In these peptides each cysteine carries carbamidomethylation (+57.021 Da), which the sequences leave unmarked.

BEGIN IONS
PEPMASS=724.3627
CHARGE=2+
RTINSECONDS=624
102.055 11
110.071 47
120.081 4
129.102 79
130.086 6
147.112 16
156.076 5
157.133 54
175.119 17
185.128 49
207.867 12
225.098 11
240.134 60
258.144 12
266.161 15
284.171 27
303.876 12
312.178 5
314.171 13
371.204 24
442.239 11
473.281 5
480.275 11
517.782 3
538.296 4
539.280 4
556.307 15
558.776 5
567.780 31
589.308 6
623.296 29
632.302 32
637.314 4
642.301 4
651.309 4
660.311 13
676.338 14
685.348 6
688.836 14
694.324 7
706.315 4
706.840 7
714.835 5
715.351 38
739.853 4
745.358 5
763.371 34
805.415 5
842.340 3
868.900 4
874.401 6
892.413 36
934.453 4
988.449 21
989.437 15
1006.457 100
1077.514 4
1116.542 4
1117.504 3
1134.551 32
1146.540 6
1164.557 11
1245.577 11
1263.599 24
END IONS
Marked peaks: 102.055 immonium E, 110.071 immonium H, 120.081 immonium F, 129.102 y1-H2O, 130.086 y1-NH3, 147.112 y1, 157.133 a2, 185.128 b2, 225.098 int. SH, 240.134 int. EK-H2O, 258.144 int. EK, 266.161 y2-H2O, 284.171 y2, 314.171 b3, 371.204 y3, 442.239 y4, 538.296 b5-H2O, 539.280 b5-NH3, 556.307 b5, 558.776 y10-H2O++, 567.780 y10++, 589.308 y5, 623.296 y11-H2O++, 632.302 y11++, 642.301 b12-H2O++, 651.309 b12++, 676.338 y6, 685.348 b6, 688.836 y12++, 715.351 precursor-H2O++, 745.358 y7-H2O, 763.371 y7, 874.401 y8-H2O, 892.413 y8, 988.449 y9-H2O, 989.437 y9-NH3, 1006.457 y9, 1077.514 b10, 1116.542 y10-H2O, 1134.551 y10, 1146.540 b11-H2O, 1164.557 b11, 1245.577 y11-H2O, 1263.599 y11
Assignment: ALEKNESSFASHK, confident
Modifications: none
Error: +0.4 ppm
Backbone bonds with an ion: 12 of 12
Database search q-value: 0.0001
Protein match: Regulator of microtubule dynamics protein 1 (RMDN1, Q96DB5)
Residues: 153-165
Organism: Homo sapiens
Precursor neutral mass: 1446.711 Da

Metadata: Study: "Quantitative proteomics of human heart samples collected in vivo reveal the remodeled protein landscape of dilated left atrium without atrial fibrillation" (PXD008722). Sample origin: Homo sapiens. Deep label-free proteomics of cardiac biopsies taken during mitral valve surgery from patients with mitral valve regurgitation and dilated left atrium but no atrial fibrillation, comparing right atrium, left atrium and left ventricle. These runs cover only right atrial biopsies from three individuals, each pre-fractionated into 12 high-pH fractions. Sample conditions: material: right atrium biopsy; clinical group: mitral valve regurgitation; fraction: 6. Protease: trypsin. Mass spectrometer Q Exactive, fragmentation HCD.